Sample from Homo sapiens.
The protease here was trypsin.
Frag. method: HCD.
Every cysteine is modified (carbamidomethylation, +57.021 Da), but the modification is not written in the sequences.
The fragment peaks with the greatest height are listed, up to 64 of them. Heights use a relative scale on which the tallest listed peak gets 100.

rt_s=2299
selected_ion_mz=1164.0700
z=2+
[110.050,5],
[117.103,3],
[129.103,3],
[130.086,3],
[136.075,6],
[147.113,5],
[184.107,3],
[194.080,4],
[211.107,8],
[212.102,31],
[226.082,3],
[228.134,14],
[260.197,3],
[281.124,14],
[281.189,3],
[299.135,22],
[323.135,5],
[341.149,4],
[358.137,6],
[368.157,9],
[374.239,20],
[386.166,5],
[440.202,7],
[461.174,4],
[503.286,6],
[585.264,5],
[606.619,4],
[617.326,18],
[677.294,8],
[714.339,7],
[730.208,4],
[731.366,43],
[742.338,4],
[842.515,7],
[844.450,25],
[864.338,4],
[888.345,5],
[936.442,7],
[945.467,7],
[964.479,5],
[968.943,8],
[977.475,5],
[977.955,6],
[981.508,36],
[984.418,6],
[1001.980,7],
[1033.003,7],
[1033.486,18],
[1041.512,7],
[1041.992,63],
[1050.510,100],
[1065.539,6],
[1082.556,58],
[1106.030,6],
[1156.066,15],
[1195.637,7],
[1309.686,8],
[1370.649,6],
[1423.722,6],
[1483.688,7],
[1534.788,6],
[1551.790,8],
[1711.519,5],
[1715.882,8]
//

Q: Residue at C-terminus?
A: Lysine (K).

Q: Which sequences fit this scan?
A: VQPNSSYQNNITHLNNENLK 0.99

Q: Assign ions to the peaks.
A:
y1 +K 147.113
y2 +L 260.197
y3 +N 374.239
y4 +E 503.286
y5 +N 617.326
y6 +N 731.366
y7 +L 844.450
y8 +H 981.508
y9 +T 1082.556
y10 +I 1195.637
y11 +N 1309.686
y12 +N 1423.722
y13 +Q 1551.790
y17++ 1001.980
y18++ +P 1050.510
b2 +VQ 228.134
b13 1483.688
y1-H2O 129.103
y1-NH3 130.086
y6-NH3 714.339
y8-NH3 964.479
y9-NH3 1065.539
y16-NH3++ 936.442
y18-NH3++ 1041.992
y19-NH3++ 1106.030
b2-NH3 211.107
b17-NH3++ 968.943
int(PN-CO) 184.107
int(PN) 212.102
int(PNS-H2O) 281.124
int(PNS) 299.135
int(NNE) 358.137
int(PNSS) 386.166
Imm-Y 136.075

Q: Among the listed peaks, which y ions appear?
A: y1, y2, y3, y4, y5, y6, y7, y8, y9, y10, y11, y12, y13, y17 and y18.

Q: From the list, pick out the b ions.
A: b2 and b13.

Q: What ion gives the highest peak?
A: The ion observed at m/z 1050.510 is y18++. It represents the last 18 residues (PNSSYQNNITHLNNENLK), charge 2+.